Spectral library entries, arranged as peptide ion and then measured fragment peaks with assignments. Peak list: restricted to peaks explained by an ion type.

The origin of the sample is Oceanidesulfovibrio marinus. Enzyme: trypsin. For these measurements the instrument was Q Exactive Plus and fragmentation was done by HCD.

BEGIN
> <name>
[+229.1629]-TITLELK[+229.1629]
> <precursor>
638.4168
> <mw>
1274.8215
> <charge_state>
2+
No.|Product m/z|norm. int.|ion
1|102.055|8.9|E immonium
2|230.170|100.0|intact tag
3|303.223|7.2|a(1)
4|331.217|28.7|b(1)
5|376.275|77.8|y(1)
6|444.301|20.6|b(2)
7|489.359|43.4|y(2)
8|545.349|13.4|b(3)
9|618.404|13.5|y(3)
10|629.414|18.8|prec-H2O++
11|629.904|34.0|prec-NH3++
12|658.432|7.1|b(4)
13|731.486|10.5|y(4)
14|787.476|16.1|b(5)
15|832.533|16.7|y(5)
16|900.558|10.1|b(6)
17|945.617|12.9|y(6)
END
Match confidence: 99%